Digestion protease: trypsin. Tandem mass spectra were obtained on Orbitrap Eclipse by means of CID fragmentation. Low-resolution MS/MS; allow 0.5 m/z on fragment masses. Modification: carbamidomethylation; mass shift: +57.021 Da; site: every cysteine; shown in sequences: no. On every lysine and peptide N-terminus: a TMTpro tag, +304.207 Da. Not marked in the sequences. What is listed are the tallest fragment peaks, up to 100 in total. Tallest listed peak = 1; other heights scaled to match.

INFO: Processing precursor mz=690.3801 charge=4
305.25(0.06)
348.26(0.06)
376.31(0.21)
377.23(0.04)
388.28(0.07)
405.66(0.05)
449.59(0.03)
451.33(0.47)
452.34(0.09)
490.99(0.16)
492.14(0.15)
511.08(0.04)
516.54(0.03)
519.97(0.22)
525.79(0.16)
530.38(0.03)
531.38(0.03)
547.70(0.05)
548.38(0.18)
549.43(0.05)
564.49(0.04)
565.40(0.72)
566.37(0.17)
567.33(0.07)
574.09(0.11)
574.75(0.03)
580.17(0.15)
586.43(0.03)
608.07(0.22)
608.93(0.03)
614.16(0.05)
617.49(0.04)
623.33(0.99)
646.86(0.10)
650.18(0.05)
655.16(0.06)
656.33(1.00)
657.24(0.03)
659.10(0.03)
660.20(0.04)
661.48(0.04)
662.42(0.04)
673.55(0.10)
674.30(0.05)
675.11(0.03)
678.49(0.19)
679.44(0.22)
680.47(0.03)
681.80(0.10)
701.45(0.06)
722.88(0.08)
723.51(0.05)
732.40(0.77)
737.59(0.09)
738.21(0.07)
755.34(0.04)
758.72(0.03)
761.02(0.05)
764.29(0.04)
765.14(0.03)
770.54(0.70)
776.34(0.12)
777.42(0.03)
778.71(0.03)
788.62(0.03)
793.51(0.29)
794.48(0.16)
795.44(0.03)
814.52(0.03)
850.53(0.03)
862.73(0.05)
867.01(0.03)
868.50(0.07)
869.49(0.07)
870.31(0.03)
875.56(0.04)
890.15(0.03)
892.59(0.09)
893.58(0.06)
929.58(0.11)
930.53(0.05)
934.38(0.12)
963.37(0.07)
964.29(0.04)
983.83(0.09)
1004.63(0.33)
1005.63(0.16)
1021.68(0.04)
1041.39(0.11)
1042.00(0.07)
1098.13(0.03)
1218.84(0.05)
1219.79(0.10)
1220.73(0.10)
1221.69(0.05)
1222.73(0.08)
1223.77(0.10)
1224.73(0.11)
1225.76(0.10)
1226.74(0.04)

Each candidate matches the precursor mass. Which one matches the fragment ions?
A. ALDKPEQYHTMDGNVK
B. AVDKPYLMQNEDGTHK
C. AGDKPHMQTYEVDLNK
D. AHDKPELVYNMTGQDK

Best fit: C

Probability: 0.99
Assignments: y1 (451.33), y2 (565.40), y3 (678.49), y4 (793.51), y5 (892.59), y6 (1021.68), y12^2 (890.15), b1 (376.31), b3 (548.38), b4^2 (490.99), b6^2 (608.07), b7^2 (673.55), b8^2 (737.59), b9^3 (525.79), b10^3 (580.17), b11^2 (934.38), b11^3 (623.33), b12^2 (983.83), b12^3 (656.33), b13^2 (1041.39), b14^3 (732.40), y3-17 (661.48), y5-17 (875.56), y6-17 (1004.63), a1 (348.26), b1+i (377.23), y1+i (452.34), b3+i (549.43), y2+i (566.37), y4+i (794.48), y5+i (893.58), y6-17+i (1005.63)